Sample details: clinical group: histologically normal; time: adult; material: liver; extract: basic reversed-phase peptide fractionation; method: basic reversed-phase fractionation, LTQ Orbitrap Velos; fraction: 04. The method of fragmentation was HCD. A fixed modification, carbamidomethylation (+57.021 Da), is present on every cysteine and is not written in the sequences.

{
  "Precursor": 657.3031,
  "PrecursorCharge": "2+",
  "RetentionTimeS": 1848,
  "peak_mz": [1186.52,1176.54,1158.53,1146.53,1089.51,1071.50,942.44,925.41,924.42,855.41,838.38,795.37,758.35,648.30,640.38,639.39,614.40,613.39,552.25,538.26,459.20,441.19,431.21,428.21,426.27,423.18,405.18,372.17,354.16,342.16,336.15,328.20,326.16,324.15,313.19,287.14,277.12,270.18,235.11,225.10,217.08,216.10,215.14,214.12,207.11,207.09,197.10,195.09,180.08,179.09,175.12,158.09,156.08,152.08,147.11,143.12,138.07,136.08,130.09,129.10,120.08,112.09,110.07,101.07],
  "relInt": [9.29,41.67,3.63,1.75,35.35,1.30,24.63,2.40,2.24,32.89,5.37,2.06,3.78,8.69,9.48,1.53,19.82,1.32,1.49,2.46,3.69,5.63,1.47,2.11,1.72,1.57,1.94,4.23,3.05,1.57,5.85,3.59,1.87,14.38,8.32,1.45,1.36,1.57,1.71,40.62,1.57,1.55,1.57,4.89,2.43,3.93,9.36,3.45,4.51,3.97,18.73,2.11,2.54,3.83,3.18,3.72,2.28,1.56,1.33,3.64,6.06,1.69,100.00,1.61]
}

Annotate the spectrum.
175.12 y1, 538.26 y4, 758.35 y6, 855.41 y7, 428.21 y7++, 942.44 y8, 1089.51 y9, 1176.54 y10, 225.10 b2, 372.17 b3, 459.20 b4, 158.09 y1-NH3, 287.14 y2-NH3, 838.38 y7-NH3, 924.42 y8-H2O, 925.41 y8-NH3, 1071.50 y9-H2O, 1158.53 y10-H2O, 207.09 b2-H2O, 354.16 b3-H2O, 441.19 b4-H2O, 423.18 b8-H2O++, 197.10 a2, 431.21 a4, 648.30 prec-H2O++, 207.11 int SF-CO, 235.11 int SF, 277.12 int FE, 405.18 int SPGY, 552.25 int PGYSF, 110.07 imm. H, 112.09 imm. R-NH3, 120.08 imm. F, 136.08 imm. Y

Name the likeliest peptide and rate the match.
{"HSFSPGYSFER": "99%"}

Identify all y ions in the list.
y1, y4, y6, y7, y8, y9 and y10.

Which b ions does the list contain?
b2, b3 and b4.

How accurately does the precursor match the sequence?
Referenced to the computed m/z of 657.2991, the error is +6.1 ppm.

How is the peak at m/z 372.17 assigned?
The ion b3 accounts for m/z 372.17: the first 3 residues (HSF), charge 1+.